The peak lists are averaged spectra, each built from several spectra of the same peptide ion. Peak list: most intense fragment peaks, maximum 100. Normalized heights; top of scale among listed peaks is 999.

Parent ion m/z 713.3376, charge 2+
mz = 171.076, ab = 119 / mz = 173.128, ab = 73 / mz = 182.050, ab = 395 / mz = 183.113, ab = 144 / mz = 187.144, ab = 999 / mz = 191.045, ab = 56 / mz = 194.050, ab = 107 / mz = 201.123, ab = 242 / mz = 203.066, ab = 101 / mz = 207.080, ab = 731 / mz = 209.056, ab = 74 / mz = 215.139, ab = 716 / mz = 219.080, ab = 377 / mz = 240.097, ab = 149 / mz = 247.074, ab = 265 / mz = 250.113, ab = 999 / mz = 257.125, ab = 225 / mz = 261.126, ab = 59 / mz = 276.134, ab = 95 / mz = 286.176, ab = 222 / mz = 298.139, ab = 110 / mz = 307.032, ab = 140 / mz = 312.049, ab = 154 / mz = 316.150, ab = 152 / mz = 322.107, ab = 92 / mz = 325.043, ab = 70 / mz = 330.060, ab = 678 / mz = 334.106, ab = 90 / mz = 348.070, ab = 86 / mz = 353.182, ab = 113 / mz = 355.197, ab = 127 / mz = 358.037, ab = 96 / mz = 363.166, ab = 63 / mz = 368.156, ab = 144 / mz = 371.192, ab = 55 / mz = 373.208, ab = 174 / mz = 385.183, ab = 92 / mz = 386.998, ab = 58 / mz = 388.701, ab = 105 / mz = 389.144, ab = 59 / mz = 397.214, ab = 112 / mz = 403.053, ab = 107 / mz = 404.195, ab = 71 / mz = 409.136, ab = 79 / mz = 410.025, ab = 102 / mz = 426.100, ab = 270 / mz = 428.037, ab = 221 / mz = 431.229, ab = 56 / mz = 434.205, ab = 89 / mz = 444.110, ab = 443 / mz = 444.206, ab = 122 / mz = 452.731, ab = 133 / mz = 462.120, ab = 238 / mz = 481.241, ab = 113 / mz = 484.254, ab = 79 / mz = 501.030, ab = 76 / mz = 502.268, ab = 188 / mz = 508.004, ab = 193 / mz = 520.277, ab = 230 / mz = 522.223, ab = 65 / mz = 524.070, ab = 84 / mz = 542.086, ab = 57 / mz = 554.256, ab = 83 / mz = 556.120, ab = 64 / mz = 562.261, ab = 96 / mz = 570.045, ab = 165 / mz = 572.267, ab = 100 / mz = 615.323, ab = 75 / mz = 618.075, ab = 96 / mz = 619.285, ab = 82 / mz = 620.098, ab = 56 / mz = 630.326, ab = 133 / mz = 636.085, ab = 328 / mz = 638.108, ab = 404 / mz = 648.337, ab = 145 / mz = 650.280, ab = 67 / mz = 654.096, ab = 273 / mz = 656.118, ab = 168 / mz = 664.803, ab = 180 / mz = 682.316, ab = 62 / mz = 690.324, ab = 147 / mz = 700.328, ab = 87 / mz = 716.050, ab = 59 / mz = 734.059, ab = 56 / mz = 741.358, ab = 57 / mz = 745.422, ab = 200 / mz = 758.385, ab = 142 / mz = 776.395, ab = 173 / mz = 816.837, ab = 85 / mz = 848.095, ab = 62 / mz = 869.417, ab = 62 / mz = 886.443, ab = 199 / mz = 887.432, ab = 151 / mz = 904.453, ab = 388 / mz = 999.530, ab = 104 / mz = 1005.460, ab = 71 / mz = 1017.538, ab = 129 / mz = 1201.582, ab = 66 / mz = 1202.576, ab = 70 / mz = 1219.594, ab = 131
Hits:
- TIASFQQQLSDMG - 0.99
Modified residues: none; Chemical formula: C60H96N16O22S; Monoisotopic mass: 1424.6606 Da; Backbone bonds with an ion: 10 of 12; Protein's organism: Escherichia coli; Residues the ladder does not order: T1-I2, M12-G13
Ions assigned: 187.144 [a2], 207.080 [y2], 215.139 [b2], 286.176 [b3], 298.139 [internal LSD-H2O], 316.150 [internal LSD], 322.107 [y3], 334.106 [internal SDM], 355.197 [b4-H2O], 363.166 [internal SFQ], 373.208 [b4], 385.183 [internal QQQ], 404.195 [internal FQQ], 409.136 [y4], 434.205 [internal ASFQ], 444.206 [internal QLSD], 502.268 [b5-H2O], 520.277 [b5], 522.223 [y5], 630.326 [b6-H2O], 648.337 [b6], 650.280 [y6], 758.385 [b7-H2O], 776.395 [b7], 886.443 [b8-H2O], 887.432 [b8-NH3], 904.453 [b8], 999.530 [b9-H2O], 1017.538 [b9], 1201.582 [b11-H2O], 1202.576 [b11-NH3], 1219.594 [b11]

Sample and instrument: organism=Escherichia coli. Peptides were fragmented with HCD.